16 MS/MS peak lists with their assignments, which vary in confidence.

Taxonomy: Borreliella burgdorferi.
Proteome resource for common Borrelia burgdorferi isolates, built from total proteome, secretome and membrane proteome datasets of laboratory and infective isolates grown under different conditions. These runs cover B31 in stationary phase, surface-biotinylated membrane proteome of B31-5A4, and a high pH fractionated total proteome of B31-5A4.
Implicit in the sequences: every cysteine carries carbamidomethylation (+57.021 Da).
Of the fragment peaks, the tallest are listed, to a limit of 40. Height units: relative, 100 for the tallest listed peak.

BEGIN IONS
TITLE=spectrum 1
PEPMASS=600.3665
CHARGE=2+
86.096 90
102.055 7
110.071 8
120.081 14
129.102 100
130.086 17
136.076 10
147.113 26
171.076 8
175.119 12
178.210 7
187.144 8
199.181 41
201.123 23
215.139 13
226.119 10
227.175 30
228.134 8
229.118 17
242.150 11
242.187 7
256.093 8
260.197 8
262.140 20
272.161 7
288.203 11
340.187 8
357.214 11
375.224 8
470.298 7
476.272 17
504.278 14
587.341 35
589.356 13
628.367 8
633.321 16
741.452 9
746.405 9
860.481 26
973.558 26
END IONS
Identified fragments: y1 at 147.11, y2 at 260.20, b2 at 242.19, b3 at 357.21, b4 at 470.30, y1-H2O at 129.10, y1-NH3 at 130.09, b3-NH3 at 340.19, immonium L/I at 86.10
Rank 1: KIN[+0.9840]IQLNNLK with an M+1 precursor
ID confidence: fairly confident, 95%
Order taken from the database: K1-I2, Q5-N8

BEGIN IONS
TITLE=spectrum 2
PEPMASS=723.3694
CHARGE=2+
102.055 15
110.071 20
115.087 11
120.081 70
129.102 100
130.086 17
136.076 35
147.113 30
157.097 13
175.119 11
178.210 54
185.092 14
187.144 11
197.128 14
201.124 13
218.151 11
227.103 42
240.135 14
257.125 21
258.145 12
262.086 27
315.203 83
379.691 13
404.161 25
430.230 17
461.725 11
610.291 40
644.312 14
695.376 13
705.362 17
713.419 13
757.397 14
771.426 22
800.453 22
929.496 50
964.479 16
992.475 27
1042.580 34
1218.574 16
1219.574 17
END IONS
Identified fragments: y1 at 147.11, y2 at 218.15, y3 at 315.20, y4 at 430.23, y7 at 713.42, y8 at 800.45, y9 at 929.50, y10 at 1042.58, y1-H2O at 129.10, y1-NH3 at 130.09, y2-NH3 at 201.12, y12-NH3++ at 644.31, internal-SGI-H2O at 240.14, internal-SGI at 258.15, immonium E at 102.06
Rank 1: [+42.0106]-VN[+0.9840]M[+15.9949]IESGIIDPAK
ID confidence: leaning, 80%
Lower-ranked matches: [+42.0106]-VNM[+15.9949]IESGIIDPAK with an M+1 precursor (doubtful, 10%)
The 1 Da shift has two readings: isotope or deamidation.

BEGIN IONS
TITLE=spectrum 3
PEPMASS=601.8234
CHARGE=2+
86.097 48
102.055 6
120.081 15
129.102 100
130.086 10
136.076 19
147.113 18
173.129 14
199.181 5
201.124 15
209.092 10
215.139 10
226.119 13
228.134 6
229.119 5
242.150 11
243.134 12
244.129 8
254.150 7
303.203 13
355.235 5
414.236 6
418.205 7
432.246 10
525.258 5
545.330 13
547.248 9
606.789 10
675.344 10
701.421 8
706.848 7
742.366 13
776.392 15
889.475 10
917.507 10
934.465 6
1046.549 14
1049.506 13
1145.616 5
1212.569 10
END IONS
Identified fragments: none
Rank 1: no peptide assigned

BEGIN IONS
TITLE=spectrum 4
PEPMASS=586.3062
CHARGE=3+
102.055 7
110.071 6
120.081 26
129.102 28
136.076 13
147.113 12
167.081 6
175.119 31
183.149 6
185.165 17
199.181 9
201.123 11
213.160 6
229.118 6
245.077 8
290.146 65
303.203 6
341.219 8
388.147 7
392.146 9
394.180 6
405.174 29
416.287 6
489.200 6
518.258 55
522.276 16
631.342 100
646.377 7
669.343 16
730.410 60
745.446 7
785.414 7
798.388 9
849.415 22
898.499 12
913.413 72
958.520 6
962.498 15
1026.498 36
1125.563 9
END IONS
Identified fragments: y1 at 175.12, y2 at 290.15, y3 at 405.17, y4 at 518.26, y5 at 631.34, y6 at 730.41, y8 at 958.52, b4 at 522.28, b5 at 669.34, b6 at 798.39, b7 at 913.41, b8 at 1026.50, b9 at 1125.56, y3-NH3 at 388.15, b7-CH4SO at 849.42, b8-CH4SO at 962.50, internal-IV-CO at 185.17, internal-DI-CO at 201.12, internal-IV at 213.16, internal-DI at 229.12, internal-ED at 245.08, internal-FED at 392.15, internal-M[+15.9949]FV at 394.18, immonium E at 102.06, immonium F at 120.08
Rank 1: KM[+15.9949]FVFEDIVLLDDR with an M+1 precursor
ID confidence: confident, 99%
Order taken from the database: K1-V4

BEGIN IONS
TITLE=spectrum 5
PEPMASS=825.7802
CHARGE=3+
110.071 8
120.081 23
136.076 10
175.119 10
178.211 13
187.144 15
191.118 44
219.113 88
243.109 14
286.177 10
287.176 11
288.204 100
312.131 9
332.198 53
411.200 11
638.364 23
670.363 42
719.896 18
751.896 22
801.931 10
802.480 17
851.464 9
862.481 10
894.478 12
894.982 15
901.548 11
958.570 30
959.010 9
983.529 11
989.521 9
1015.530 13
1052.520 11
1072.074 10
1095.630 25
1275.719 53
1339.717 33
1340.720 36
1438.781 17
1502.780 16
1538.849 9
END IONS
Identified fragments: y1 at 175.12, y2 at 288.20, y7 at 802.48, y8 at 901.55, y9 at 958.57, y10 at 1095.63, y12 at 1339.72, y12++ at 670.36, y13 at 1502.78, y13++ at 751.90, y16++ at 894.48, y18++ at 1015.53, y19++ at 1072.07, b2 at 219.11, b3 at 332.20, y12-CH4SO at 1275.72, y12-CH4SO++ at 638.36, y13-CH4SO at 1438.78, y13-CH4SO++ at 719.90, y16-CH4SO++ at 862.48, y18-CH4SO++ at 983.53, a2 at 191.12, internal-NQ at 243.11, internal-SVV at 286.18, immonium H at 110.07, immonium F at 120.08, immonium Y at 136.08, y16++ iso1 at 894.98, y12 iso1 at 1340.72
Rank 1: AFLLNQSVVYPM[+15.9949]HGVGTIKDIR with an M+1 precursor
ID confidence: confident, 99%
Order taken from the database: A1-F2, N5-Q6, S7-V9, P11-M12, G16-D20

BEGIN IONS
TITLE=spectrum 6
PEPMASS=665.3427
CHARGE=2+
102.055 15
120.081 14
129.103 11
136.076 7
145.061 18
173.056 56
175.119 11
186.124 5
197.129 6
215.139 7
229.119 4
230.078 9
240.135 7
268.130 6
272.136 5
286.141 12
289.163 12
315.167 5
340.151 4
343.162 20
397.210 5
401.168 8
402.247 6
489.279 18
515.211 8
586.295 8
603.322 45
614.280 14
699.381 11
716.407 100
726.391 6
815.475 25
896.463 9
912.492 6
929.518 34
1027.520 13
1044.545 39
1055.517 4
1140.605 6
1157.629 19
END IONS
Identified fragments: y1 at 175.12, y2 at 289.16, y3 at 402.25, y4 at 489.28, y5 at 603.32, y6 at 716.41, y7 at 815.48, y8 at 929.52, y9 at 1044.55, y10 at 1157.63, y2-NH3 at 272.14, y5-NH3 at 586.30, y6-NH3 at 699.38, y8-NH3 at 912.49, y9-NH3 at 1027.52, y10-NH3 at 1140.61, internal-LD at 229.12, internal-DN at 230.08, internal-LNS at 315.17, internal-LDN at 343.16, immonium E at 102.06
Rank 1: [+42.0106]-ELDNVLNSINR with an M+1 precursor
ID confidence: confident, 99%
Order taken from the database: none

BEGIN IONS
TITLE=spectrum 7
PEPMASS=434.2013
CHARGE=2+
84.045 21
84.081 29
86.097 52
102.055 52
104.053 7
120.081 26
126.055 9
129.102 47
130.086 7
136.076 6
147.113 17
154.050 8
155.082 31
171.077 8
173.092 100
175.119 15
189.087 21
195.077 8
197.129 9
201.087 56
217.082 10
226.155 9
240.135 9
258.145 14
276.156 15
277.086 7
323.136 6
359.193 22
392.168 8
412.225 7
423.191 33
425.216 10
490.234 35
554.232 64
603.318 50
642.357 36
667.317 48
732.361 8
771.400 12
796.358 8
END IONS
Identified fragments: y1 at 147.11, y2 at 276.16, y3 at 423.19, y4 at 554.23, y5 at 667.32, y6 at 796.36, b2 at 201.09, y1-H2O at 129.10, y1-NH3 at 130.09, y2-H2O at 258.15, y3-CH4SO at 359.19, y4-CH4SO at 490.23, y5-CH4SO at 603.32, y6-CH4SO at 732.36, a2 at 173.09, internal-M[+15.9949]E at 277.09, internal-IMM[+15.9949] at 392.17, immonium E-H2O at 84.05, immonium K-NH3 at 84.08, immonium L/I at 86.10, immonium E at 102.06, immonium M at 104.05
Rank 1: AEIMM[+15.9949]EK
ID confidence: confident, 98%
Mass error: +0.3 ppm
Order taken from the database: none

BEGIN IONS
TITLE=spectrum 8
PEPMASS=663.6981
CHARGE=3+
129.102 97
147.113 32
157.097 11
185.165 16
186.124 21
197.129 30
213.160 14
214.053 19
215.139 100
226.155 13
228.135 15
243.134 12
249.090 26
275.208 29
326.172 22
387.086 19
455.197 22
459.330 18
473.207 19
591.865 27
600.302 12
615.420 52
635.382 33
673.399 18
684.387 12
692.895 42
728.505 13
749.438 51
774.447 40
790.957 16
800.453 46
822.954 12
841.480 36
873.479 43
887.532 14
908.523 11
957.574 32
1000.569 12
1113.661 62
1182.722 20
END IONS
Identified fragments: y1 at 147.11, y2 at 275.21, y4 at 459.33, y6 at 615.42, y7 at 728.51, y9 at 957.57, y11 at 1182.72, y11++ at 591.87, y12++ at 635.38, y13++ at 692.90, y14++ at 749.44, y15++ at 822.95, y16++ at 873.48, b2 at 243.13, y1-H2O at 129.10, y13-NH3++ at 684.39, y15-CH4SO++ at 790.96, y16-CH4SO++ at 841.48, b3-H2O at 326.17, b4-H2O at 473.21, a2 at 215.14, internal-GV at 157.10, internal-PK at 226.16, internal-NI at 228.14, internal-TM[+15.9949] at 249.09
Rank 1: EITM[+15.9949]LDSPKDNIGVALKK with an M+1 precursor
ID confidence: confident, 99%
Order taken from the database: E1-I2, P8-K9, D10-N11, G13-V14, A15-L16

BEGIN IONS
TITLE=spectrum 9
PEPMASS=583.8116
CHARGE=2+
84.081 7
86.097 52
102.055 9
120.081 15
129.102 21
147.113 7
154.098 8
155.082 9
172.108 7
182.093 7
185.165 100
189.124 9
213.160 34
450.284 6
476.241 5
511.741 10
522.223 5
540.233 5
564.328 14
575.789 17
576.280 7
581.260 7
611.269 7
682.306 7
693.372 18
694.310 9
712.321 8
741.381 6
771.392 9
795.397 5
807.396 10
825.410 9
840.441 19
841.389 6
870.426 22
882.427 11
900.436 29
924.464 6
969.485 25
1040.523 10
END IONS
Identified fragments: none
Rank 1: unknown

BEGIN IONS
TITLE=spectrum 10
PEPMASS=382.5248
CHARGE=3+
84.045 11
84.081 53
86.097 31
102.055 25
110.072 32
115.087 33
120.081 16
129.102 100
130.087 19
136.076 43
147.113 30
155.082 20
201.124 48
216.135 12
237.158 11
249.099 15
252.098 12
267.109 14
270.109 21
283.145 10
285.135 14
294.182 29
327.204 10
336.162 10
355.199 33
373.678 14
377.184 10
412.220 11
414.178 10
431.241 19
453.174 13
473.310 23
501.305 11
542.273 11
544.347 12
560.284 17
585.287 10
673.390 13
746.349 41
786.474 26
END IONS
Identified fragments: none
Rank 1: not identified

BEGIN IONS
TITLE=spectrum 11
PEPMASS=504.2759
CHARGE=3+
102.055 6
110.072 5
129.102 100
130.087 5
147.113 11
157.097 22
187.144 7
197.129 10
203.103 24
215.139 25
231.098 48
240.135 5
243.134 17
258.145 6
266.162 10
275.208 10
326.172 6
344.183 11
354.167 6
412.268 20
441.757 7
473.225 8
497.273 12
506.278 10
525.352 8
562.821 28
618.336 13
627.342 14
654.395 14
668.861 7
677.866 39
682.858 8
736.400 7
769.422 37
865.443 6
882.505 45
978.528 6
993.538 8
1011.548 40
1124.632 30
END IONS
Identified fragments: y1 at 147.11, y2 at 275.21, y3 at 412.27, y4 at 525.35, y5 at 654.40, y6 at 769.42, y7 at 882.51, y7++ at 441.76, y8 at 1011.55, y8++ at 506.28, y9 at 1124.63, y9++ at 562.82, y10++ at 627.34, y11++ at 677.87, y1-H2O at 129.10, y1-NH3 at 130.09, y8-H2O at 993.54, y8-H2O++ at 497.27, y10-H2O++ at 618.34, y11-H2O++ at 668.86, internal-TE-CO at 203.10, internal-EL-CO at 215.14, internal-TE at 231.10, internal-EL at 243.13, internal-HK at 266.16, internal-TEL-H2O at 326.17, internal-TEL at 344.18, internal-TELE at 473.23, immonium E at 102.06, immonium H at 110.07
Rank 1: [+42.0106]-ITELELDEIHKK with an M+1 precursor
ID confidence: confident, 99%
Order taken from the database: none

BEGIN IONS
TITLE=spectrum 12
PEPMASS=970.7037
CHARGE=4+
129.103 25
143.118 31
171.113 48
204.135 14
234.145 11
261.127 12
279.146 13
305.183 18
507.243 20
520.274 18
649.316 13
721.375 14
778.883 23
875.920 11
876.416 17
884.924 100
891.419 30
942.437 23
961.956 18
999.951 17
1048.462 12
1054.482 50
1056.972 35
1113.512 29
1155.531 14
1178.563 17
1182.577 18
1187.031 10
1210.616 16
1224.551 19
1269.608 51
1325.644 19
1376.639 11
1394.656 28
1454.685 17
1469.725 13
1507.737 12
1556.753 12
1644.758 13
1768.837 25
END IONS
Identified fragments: y2 at 204.14, y3 at 305.18, y5 at 520.27, y6 at 649.32, y8 at 891.42, y9 at 1054.48, y10 at 1182.58, y11 at 1269.61, y13 at 1469.73, y14 at 1556.75, y14++ at 778.88, y16 at 1768.84, y16++ at 884.92, y17++ at 942.44, y18++ at 999.95, y19++ at 1056.97, y20++ at 1113.51, y21++ at 1187.03, b2 at 171.11, b13 at 1394.66, b14 at 1507.74, y1-H2O at 129.10, y16-NH3++ at 876.42, y19-NH3++ at 1048.46, b13-H2O at 1376.64, b16-NH3++ at 875.92, a2 at 143.12, internal-LM[+15.9949] at 261.13
Rank 1: VALDQVTEHANSELM[+15.9949]LNDDPDSSISKYNQENTTGK
ID confidence: confident, 99%
Mass error: +2.7 ppm
Order taken from the database: V1-A2, L3-E13, P20-D21, S23-I24, N28-Q29, N31-T32, G34-K35

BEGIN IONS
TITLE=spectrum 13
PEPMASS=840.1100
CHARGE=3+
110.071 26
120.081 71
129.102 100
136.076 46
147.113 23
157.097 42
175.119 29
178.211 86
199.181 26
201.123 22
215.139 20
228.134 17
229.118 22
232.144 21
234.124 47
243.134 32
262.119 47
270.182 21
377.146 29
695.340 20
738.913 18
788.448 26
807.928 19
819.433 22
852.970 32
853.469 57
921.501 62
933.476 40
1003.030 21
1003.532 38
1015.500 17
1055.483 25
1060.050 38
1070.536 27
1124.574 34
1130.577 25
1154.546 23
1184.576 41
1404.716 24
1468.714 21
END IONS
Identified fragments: none
Rank 1: unknown

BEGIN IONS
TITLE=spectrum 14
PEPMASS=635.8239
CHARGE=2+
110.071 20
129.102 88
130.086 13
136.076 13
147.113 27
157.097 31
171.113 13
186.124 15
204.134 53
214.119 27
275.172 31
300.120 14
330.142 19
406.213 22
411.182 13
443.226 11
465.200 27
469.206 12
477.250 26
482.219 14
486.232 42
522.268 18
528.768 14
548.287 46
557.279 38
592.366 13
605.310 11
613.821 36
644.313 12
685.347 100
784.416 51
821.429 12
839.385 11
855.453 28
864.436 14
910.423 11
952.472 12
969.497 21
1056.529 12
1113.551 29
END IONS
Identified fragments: none
Rank 1: no peptide assigned

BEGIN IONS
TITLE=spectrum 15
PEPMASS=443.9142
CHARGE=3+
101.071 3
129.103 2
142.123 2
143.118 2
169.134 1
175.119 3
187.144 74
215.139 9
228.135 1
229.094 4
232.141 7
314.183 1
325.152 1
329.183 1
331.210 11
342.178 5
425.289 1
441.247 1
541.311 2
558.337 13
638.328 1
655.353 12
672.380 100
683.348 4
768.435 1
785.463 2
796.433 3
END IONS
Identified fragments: none
Rank 1: none found

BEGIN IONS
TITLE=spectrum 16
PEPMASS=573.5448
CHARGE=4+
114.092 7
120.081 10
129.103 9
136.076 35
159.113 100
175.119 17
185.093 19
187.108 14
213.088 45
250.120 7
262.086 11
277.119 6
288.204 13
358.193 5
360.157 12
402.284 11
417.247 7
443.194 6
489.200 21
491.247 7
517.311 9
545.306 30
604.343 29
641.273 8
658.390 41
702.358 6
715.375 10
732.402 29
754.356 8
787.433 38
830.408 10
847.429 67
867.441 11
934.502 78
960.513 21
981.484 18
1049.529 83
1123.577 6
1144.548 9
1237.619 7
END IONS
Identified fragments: y1 at 175.12, y3 at 402.28, y4 at 517.31, y5 at 604.34, y6 at 732.40, y7 at 847.43, y8 at 960.51, y9 at 1123.58, y10 at 1237.62, b2 at 187.11, y6-NH3 at 715.38, y6-NH3++ at 358.19, y7-NH3 at 830.41, b18-H2O++ at 1049.53, a2 at 159.11, internal-NM[+15.9949] at 262.09, immonium Y at 136.08
Rank 1: SVNM[+15.9949]LEHILNYLDQSDVKR with an M+1 precursor
ID confidence: confident, 98%
Order taken from the database: S1-V2, N3-L9, V17-K18